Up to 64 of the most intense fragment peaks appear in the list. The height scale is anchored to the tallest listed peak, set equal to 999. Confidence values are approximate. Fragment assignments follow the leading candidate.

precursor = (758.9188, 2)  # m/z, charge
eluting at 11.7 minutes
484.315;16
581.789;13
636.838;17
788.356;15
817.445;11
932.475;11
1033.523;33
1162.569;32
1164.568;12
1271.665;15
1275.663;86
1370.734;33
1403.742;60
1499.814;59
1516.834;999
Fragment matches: 484.315 = b_4, 581.789 = y_10^2, 817.445 = y_7, 932.475 = y_8, 1033.523 = y_9, 1162.569 = y_10, 1271.665 = b_11, 1275.663 = y_11, 1370.734 = b_12, 1403.742 = y_12, 1516.834 = parent
Sequences that fit: {"LKIETDKENAEVK": 0.99}
Modified residues: none
Chemical formula: C65H113N17O24
Mass error: +5.7 ppm
Intensity explained: 93%
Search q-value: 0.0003
Protein match: Kinectin (Ktn1, Q61595)

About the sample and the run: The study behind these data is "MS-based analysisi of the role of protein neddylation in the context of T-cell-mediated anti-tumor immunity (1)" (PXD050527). Derived from Mus musculus. Proteins resolved by SDS-PAGE (4-12% Bis-Tris), SYPRO Ruby stained; each lane reduced, alkylated and in-gel trypsin digested; peptides analysed by LC-MS/MS on a timsTOF Pro. Experimental condition: extract: SDS-PAGE lane, in-gel tryptic digest. Protease used: trypsin. Acquired on timsTOF Pro.